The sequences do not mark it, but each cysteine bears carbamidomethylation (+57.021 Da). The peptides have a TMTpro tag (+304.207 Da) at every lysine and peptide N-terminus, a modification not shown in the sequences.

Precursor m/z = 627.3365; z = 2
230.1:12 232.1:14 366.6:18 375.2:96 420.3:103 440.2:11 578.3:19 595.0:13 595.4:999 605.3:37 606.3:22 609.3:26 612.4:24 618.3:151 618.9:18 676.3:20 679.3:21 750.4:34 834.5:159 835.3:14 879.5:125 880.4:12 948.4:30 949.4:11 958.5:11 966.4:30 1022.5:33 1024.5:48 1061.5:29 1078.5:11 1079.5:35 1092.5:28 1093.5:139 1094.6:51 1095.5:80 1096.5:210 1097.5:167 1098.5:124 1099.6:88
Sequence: DSATAESLR
Confidence in the match: very strong
Modifications: only the fixed ones; Formula: C45[13C]7H89N13[15N]2O20; Matched intensity: 29%; Protein: UDP-N-acetylmuramate--L-alanine ligase (murC, A0A291QID5); Taxon: Streptomyces formicae; Measured neutral mass: 1252.658 Da; Order taken from the database: S2-A3
Fragment ions: 375.2 y3, 676.3 y6, 834.5 y8, 420.3 b1, 578.3 b3, 679.3 b4, 750.4 b5, 879.5 b6, 966.4 b7, 1079.5 b8, 948.4 b7-H2O, 1061.5 b8-H2O, 618.3 precursor-H2O++, 835.3 y8 isotope, 880.4 b6 isotope

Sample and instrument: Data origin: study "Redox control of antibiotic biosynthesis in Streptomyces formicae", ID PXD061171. The biological source of the sample is Streptomyces formicae. Sample conditions: material: whole-cell biomass; medium: SFM agar; time: 5 days growth. Digested with trypsin. Note that the data were acquired on Orbitrap Eclipse with CID fragmentation. The fragment scans are low resolution (about ±0.5 m/z).